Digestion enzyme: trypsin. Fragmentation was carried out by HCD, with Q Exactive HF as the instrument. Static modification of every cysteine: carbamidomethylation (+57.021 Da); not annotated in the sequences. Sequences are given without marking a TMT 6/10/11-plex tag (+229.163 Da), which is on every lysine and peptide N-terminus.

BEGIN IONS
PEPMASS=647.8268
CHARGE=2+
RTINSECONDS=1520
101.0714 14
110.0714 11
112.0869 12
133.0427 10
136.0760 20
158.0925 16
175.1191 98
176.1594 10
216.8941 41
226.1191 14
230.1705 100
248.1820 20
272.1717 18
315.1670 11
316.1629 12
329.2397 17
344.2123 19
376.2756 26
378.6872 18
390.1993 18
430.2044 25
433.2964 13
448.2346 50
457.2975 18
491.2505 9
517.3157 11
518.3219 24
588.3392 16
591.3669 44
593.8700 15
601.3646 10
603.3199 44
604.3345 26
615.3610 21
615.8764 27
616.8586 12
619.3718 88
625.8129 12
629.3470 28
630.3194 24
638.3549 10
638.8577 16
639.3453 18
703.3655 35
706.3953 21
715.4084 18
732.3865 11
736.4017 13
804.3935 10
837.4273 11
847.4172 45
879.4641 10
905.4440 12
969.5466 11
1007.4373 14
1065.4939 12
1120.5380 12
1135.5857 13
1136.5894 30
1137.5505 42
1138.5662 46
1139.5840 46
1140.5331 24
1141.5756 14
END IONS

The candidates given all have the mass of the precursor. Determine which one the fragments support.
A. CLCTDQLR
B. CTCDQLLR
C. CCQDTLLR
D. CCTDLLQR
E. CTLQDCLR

E, that is, CTLQDCLR. Matching the b and y ions to the spectrum gives 5 for A, 7 for B, 5 for C, 4 for D and 11 for E.

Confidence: 0.99
Fragment assignments:
ion	m/z
y1+	175.1191
y3+	448.2346
y6+	804.3935
y7+	905.4440
b1+	390.1993
b2+	491.2505
b3+	604.3345
b4+	732.3865
b5+	847.4172
b6+	1007.4373
b7+	1120.5380
y1-NH3+	158.0925
imm(Q)	101.0714
imm(R-NH3)	112.0869
imm(C(cam))	133.0427
tag ion	230.1705